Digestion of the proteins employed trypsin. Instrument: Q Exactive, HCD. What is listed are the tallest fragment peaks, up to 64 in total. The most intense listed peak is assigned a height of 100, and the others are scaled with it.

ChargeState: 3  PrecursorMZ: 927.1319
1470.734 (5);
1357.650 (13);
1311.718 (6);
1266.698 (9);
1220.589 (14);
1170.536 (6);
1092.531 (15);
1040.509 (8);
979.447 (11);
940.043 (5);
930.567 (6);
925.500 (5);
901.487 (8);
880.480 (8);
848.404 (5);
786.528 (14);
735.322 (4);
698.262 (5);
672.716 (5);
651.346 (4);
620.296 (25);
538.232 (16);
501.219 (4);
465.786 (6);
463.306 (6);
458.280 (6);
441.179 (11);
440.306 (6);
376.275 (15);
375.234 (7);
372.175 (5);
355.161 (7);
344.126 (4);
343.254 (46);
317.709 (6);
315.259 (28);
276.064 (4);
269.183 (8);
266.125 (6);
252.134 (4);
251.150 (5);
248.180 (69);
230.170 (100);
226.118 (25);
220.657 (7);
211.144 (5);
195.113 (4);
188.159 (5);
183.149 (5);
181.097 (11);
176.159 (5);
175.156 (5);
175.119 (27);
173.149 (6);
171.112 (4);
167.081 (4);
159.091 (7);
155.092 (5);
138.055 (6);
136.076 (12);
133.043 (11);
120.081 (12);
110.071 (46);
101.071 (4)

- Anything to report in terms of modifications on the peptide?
  Yes. To be listed: a TMT 6/10/11-plex tag on the N-terminus, carbamidomethylation on C7 and carbamidomethylation on C18.

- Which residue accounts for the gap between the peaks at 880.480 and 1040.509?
  Gap: 160.029 | Match: cysteine (C) with carbamidomethylation | Residue mass: 160.031

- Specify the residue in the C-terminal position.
  R (arginine).

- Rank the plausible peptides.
  [TMT6plex]-LPPPMDC[Carbamidomethyl]PTALHQLMLDC[Carbamidomethyl]WVR
Estimated confidence: very strong
Next best: none

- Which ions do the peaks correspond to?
  101.071	immonium Q
110.071	immonium H
133.043	immonium C(cam)
159.091	immonium W
175.119	y1
230.170	cleaved tag
315.259	a1
343.254	b1
344.126	PMD internal
440.306	b2
441.179	PPMD internal
538.232	PPPMD internal
620.296	y4
698.262	PPPMDC[Carbamidomethyl] internal
735.322	y5
848.404	y6
880.480	b6
979.447	y7
1040.509	b7
1092.531	y8
1170.536	y19²⁺
1220.589	y9
1357.650	y10
1470.734	y11

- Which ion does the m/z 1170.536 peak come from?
  That's y19²⁺ at m/z 1170.536, in other words the last 19 residues (PPMDCPTALHQLMLDCWVR), charge 2+.